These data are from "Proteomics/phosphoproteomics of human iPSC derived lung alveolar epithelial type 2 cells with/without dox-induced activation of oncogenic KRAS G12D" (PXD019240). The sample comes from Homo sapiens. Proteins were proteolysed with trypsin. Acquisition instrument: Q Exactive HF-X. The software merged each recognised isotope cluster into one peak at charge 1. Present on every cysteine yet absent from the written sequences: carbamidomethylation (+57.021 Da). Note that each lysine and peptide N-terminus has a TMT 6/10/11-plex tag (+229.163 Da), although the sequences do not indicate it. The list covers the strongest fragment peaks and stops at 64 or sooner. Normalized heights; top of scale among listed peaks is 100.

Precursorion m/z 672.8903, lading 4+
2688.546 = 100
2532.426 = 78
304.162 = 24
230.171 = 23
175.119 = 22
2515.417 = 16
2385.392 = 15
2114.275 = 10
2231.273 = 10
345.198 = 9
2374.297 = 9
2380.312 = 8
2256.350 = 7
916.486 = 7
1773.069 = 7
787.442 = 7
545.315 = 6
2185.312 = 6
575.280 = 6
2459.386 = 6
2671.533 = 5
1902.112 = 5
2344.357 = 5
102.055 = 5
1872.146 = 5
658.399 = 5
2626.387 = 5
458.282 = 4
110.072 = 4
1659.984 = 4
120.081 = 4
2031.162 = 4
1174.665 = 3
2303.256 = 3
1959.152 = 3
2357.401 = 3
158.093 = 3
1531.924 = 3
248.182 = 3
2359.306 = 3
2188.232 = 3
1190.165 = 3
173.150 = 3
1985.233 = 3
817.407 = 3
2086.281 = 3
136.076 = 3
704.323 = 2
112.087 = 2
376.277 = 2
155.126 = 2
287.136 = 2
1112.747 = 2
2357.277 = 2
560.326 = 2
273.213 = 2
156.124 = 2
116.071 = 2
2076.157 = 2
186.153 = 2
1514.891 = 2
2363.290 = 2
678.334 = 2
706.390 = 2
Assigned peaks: 175.119 -> y1, 304.162 -> y2, 575.280 -> y5, 704.323 -> y6, 817.407 -> y7, 1174.665 -> y8, 1531.924 -> y9, 1659.984 -> y10, 1773.069 -> y11, 1902.112 -> y12, 2031.162 -> y13, 2231.273 -> y15, 2344.357 -> y16, 345.198 -> b1, 458.282 -> b2, 545.315 -> b3, 658.399 -> b4, 787.442 -> b5, 916.486 -> b6, 1514.891 -> b9, 1872.146 -> b10, 1985.233 -> b11, 2114.275 -> b12, 2185.312 -> b13, 2256.350 -> b14, 2385.392 -> b15, 158.093 -> y1-NH3, 287.136 -> y2-NH3, 2086.281 -> a12, 2357.401 -> a15, 2688.546 -> p, 102.055 -> immonium E, 112.087 -> immonium R-NH3, 230.171 -> whole tag
Ranked matches:
1) DLSLEEIQKKLEAAEER (0.99)
Mods: only the fixed ones
Chemical formula: C109[13C]12H205N26[15N]3O38
Error: +0.3 ppm
Bonds covered: 16 of 16
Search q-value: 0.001
Order taken from the database: none